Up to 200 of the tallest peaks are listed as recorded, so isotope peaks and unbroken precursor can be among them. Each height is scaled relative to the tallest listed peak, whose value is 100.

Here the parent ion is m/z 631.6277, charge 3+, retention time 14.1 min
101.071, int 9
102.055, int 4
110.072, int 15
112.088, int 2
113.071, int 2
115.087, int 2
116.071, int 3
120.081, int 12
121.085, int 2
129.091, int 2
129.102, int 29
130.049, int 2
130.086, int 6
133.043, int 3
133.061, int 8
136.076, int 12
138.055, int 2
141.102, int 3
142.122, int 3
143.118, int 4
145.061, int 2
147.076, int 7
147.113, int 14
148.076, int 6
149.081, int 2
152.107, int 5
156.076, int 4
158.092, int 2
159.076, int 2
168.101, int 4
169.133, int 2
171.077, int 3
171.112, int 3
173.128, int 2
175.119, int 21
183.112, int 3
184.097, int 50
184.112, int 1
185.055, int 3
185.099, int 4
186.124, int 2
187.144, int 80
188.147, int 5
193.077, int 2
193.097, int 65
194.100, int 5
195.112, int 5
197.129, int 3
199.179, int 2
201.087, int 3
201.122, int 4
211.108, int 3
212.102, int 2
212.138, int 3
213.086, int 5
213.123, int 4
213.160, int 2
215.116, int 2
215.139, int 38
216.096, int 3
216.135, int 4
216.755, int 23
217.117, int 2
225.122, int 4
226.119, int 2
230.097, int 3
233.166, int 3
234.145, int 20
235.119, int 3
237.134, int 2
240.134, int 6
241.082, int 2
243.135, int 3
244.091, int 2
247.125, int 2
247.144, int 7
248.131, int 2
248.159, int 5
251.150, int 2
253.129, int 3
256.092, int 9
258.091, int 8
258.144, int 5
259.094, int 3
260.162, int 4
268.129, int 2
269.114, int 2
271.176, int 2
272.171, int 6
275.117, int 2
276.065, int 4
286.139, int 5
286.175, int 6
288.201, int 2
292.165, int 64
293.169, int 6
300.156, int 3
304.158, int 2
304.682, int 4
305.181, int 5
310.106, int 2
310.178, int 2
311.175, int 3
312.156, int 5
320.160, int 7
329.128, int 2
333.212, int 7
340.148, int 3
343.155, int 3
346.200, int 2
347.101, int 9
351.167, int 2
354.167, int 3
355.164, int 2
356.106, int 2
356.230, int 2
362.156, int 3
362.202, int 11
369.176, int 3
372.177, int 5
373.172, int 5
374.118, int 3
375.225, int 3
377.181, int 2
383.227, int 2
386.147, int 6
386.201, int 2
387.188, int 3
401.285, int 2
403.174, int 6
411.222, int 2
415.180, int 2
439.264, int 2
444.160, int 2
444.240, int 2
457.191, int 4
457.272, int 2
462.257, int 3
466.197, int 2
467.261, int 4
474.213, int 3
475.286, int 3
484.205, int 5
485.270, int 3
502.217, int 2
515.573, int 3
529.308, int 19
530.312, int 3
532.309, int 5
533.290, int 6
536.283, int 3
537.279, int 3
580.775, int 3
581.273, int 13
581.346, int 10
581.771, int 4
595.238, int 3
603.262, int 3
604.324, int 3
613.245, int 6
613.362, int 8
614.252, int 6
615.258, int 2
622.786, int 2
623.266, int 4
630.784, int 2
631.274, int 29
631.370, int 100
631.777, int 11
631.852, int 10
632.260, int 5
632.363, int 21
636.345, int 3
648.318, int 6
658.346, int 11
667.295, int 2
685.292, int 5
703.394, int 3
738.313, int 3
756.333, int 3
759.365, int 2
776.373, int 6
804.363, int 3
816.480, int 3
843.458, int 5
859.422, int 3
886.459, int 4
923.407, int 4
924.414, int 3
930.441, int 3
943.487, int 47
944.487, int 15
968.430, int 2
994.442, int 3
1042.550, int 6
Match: TIAPC[Carbamidomethyl]QK[Succinyl]AM[Oxidation]QDAEVSK [firm, 99%]
Elemental formula: C77H129N21O30S2
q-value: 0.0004
Protein: Stress-70 protein, mitochondrial (Hspa9, P38647)
Location: 362-377
Taxon: Mus musculus
Neutral mass: 1891.861 Da
Order not fixed by the main ion series: T1-I2, C5-K7
Peak labels: 101.071 = imm Q | 102.055 = imm E | 129.102 = y1-H2O | 130.086 = y1-NH3 | 133.043 = imm C(cam) | 147.113 = y1 | 187.144 = a2 | 188.147 = a2 iso1 | 197.129 = b2-H2O | 215.139 = b2 | 216.135 = y2-H2O | 217.117 = y2-NH3 | 234.145 = y2 | 258.144 = y5-H2O 2+ | 286.175 = b3 | 300.156 = internal-AEV | 329.128 = internal-APC[Carbamidomethyl] | 333.212 = y3 | 383.227 = b4 | 386.147 = internal-PC[Carbamidomethyl]Q | 387.188 = internal-AEVS | 415.180 = internal-DAEV | 444.240 = y4-H2O | 462.257 = y4 | 533.290 = y5 | 603.262 = y10-NH3 2+ | 648.318 = y6 | 667.295 = y11-NH3 2+ | 685.292 = internal-PC[Carbamidomethyl]QK[Succinyl]A | 776.373 = y7 | 804.363 = y13 2+ | 923.407 = y8 | 924.414 = y8 iso1 | 994.442 = y9

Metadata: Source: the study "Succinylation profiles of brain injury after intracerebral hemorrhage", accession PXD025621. The sample material stems from Mus musculus. Sample conditions: strain: C57BL/6; material: brain tissue; treatment: sham (saline injection); time: 3 days after surgery; extract: succinyllysine-enriched peptides. Protease: trypsin. These are HCD spectra acquired on Q Exactive HF.